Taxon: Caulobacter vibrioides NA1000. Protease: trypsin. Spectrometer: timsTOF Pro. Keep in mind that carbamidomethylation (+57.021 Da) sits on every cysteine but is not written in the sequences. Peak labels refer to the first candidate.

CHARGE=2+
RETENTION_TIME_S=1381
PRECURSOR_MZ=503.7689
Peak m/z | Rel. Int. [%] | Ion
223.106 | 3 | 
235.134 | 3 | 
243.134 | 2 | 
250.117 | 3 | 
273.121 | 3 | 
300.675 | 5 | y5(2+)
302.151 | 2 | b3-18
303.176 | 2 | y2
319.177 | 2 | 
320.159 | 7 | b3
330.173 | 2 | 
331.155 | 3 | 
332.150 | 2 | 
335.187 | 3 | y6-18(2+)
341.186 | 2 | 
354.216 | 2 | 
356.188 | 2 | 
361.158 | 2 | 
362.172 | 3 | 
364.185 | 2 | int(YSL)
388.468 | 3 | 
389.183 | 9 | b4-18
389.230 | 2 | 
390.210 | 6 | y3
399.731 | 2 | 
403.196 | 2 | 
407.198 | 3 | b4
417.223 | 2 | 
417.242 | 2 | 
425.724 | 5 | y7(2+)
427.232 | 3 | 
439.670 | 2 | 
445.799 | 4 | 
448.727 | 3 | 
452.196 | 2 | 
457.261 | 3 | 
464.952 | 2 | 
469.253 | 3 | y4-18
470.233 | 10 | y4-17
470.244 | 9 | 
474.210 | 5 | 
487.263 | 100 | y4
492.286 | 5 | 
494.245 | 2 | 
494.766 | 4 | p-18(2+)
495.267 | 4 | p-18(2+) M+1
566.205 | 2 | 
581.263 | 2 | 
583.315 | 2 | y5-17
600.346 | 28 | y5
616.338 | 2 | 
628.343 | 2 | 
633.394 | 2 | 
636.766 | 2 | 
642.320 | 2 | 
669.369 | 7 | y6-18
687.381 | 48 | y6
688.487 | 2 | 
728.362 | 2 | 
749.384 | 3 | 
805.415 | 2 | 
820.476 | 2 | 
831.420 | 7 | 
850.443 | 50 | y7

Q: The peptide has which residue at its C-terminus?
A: R (arginine).

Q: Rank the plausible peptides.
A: GVYSLPSQR
Confidence in the match: 99%

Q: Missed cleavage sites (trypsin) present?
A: It has none.